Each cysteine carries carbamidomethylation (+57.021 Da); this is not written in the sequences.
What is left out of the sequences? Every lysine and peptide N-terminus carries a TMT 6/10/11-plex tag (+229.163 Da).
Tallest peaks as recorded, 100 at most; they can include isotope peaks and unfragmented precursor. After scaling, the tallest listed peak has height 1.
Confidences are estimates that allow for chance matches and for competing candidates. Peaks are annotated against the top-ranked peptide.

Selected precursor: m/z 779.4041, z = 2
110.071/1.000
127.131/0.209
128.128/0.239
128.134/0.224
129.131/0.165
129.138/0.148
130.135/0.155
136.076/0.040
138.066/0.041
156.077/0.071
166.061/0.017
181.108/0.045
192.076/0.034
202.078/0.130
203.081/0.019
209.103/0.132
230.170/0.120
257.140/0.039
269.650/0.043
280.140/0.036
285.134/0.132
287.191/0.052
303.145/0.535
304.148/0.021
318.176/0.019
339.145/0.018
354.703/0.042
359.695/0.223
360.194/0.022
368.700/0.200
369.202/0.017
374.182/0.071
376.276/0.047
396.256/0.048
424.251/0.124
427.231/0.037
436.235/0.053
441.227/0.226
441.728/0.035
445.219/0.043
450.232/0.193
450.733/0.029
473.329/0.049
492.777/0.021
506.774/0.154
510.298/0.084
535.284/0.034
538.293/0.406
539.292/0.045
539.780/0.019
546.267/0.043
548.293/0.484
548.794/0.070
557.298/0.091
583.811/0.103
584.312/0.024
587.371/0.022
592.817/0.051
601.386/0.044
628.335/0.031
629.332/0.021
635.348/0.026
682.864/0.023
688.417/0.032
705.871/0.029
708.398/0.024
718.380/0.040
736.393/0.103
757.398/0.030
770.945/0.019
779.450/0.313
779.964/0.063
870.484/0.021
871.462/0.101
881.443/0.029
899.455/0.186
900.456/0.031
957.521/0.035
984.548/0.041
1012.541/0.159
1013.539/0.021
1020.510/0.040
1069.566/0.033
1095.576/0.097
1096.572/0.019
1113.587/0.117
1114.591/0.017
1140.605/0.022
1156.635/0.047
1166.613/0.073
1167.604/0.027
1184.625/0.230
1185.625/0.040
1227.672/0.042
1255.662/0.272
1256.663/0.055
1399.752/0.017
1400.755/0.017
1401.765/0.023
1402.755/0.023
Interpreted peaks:
Imm-H 110.071
tag reporter 127.131
tag reporter 128.128
tag reporter 128.134
tag reporter 129.131
tag reporter 129.138
tag reporter 130.135
Imm-Y 136.076
int. AH-CO 181.108
int. AH 209.103
whole tag 230.170
int. AAH 280.140
y2-H2O+ 285.134
b1+ 287.191
y2+ 303.145
y2+ isotope 304.148
y3+ 374.182
a2+ 396.256
b2+ 424.251
b6-H2O++ 441.227
b6-H2O++ isotope 441.728
y4+ 445.219
b6++ 450.232
b6++ isotope 450.733
b7++ 506.774
a3+ 510.298
b3+ 538.293
b3+ isotope 539.292
y5+ 546.267
b8-H2O++ 548.293
b8-H2O++ isotope 548.794
b8++ 557.298
b9-H2O++ 583.811
b9-H2O++ isotope 584.312
b9++ 592.817
b10++ 628.335
b4+ 635.348
a5+ 708.398
b5-H2O+ 718.380
b5+ 736.393
a6+ 871.462
b6-H2O+ 881.443
b6+ 899.455
b6+ isotope 900.456
a7+ 984.548
b7+ 1012.541
b7+ isotope 1013.539
y9+ 1020.510
b8-H2O+ 1095.576
b8-H2O+ isotope 1096.572
b8+ 1113.587
b8+ isotope 1114.591
a9+ 1156.635
b9-H2O+ 1166.613
b9+ 1184.625
b9+ isotope 1185.625
a10+ 1227.672
b10+ 1255.662
b10+ isotope 1256.663
Possible peptides:
1) GHNPTYLTAAHF | 99%
Chemical formula: C69[13C]4H105N18[15N]O19 | Calculated mass: 1556.7939 Da | Precursor error: -0.1 ppm | Explained intensity: 79% | Backbone bonds with an ion: 10 of 11 | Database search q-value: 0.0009 | Precursor neutral mass: 1556.794 Da | Specificity: one end was not made by the enzyme

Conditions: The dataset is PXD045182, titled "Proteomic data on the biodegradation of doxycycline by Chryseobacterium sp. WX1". The sample comes from Chryseobacterium sp. P567. Sample details: strain: WX1; material: cells; time: 24 h; medium: doxycycline degradation medium. The peptides result from digestion with trypsin. The mass spectrometer used was Orbitrap Exploris 480, with HCD as the fragmentation method.